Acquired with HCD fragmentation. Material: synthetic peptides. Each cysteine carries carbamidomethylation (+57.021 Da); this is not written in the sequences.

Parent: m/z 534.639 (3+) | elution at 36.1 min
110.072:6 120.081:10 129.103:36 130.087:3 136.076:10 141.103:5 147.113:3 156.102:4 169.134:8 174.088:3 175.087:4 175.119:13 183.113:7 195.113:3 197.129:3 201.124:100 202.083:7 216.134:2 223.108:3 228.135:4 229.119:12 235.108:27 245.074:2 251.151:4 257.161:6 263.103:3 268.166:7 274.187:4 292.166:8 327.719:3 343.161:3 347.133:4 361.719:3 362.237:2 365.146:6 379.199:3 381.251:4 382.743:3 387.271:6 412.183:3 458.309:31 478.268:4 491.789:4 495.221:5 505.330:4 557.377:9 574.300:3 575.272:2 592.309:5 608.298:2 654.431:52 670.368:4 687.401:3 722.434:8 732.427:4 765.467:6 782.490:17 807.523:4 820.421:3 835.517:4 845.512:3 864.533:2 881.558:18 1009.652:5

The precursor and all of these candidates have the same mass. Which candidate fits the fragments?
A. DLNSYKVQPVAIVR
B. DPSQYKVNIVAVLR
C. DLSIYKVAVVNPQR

Candidate A, DLNSYKVQPVAIVR. b and y ions matched: 15 for A, 4 for B and 4 for C.

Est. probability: 0.99
Interpreted peaks:
* 136.076 = immonium Y
* 169.134 = internal PV-CO
* 174.088 = internal NS-CO
* 175.119 = y1
* 197.129 = internal PV
* 201.124 = a2
* 202.083 = internal NS
* 228.135 = internal LN
* 229.119 = b2
* 257.161 = y2-NH3
* 268.166 = internal PVA
* 274.187 = y2
* 292.166 = internal YK
* 327.719 = y6++
* 343.161 = b3
* 347.133 = internal NSY-H2O
* 365.146 = internal NSY
* 379.199 = internal SYK
* 381.251 = internal PVAI
* 387.271 = y3
* 412.183 = b4-H2O
* 458.309 = y4
* 478.268 = internal SYKV
* 505.330 = y9++
* 557.377 = y5
* 654.431 = y6
* 687.401 = y12++
* 765.467 = y7-NH3
* 782.490 = y7
* 820.421 = b7
* 864.533 = y8-NH3
* 881.558 = y8
* 1009.652 = y9